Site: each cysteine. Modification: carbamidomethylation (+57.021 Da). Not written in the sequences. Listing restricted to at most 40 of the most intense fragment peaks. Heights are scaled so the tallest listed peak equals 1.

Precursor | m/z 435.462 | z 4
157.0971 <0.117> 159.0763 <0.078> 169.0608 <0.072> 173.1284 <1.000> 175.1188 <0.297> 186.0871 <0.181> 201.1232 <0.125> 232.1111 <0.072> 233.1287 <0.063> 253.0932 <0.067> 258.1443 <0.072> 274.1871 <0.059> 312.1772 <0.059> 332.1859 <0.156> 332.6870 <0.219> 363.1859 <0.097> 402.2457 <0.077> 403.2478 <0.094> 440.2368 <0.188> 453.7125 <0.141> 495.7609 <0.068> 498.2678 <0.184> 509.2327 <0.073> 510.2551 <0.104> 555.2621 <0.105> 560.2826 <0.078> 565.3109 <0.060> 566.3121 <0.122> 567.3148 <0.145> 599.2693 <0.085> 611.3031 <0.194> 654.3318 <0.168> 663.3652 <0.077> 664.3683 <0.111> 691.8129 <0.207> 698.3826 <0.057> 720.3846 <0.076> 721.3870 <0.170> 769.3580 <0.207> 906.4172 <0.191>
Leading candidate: SIGVGQYQHDVDQHR 99%
Mods: none | Theoretical neutral mass: 1737.8183 Da | Explained intensity: 57% | Source protein: Small ribosomal subunit protein bS1 (SPOA0306, Q5LKS3) | Protein positions: 458-472 | Measured neutral mass: 1737.819 Da
Fragment assignments:
157.0971 <0.117>[int GV] 159.0763 <0.078>[?] 169.0608 <0.072>[?] 173.1284 <1.000>[a2] 175.1188 <0.297>[y1] 186.0871 <0.181>[int GQ] 201.1232 <0.125>[b2] 232.1111 <0.072>[?] 233.1287 <0.063>[?] 253.0932 <0.067>[int HD] 258.1443 <0.072>[b3] 274.1871 <0.059>[?] 312.1772 <0.059>[y2] 332.1859 <0.156>[?] 332.6870 <0.219>[?] 363.1859 <0.097>[?] 402.2457 <0.077>[?] 403.2478 <0.094>[?] 440.2368 <0.188>[y3] 453.7125 <0.141>[y7^2+] 495.7609 <0.068>[?] 498.2678 <0.184>[?] 509.2327 <0.073>[y8-NH3^2+] 510.2551 <0.104>[?] 555.2621 <0.105>[y4] 560.2826 <0.078>[?] 565.3109 <0.060>[?] 566.3121 <0.122>[?] 567.3148 <0.145>[?] 599.2693 <0.085>[y9^2+] 611.3031 <0.194>[?] 654.3318 <0.168>[y5] 663.3652 <0.077>[?] 664.3683 <0.111>[?] 691.8129 <0.207>[y11^2+] 698.3826 <0.057>[?] 720.3846 <0.076>[?] 721.3870 <0.170>[?] 769.3580 <0.207>[y6] 906.4172 <0.191>[y7]

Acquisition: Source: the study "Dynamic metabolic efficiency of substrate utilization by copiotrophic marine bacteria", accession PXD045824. The study's record names Alteromonas macleodii and Ruegeria pomeroyi DSS-3. Sample conditions: strain: DSS-3; material: cells; medium: acetate. Digestion of the proteins employed trypsin. The peptides were measured on Orbitrap Fusion.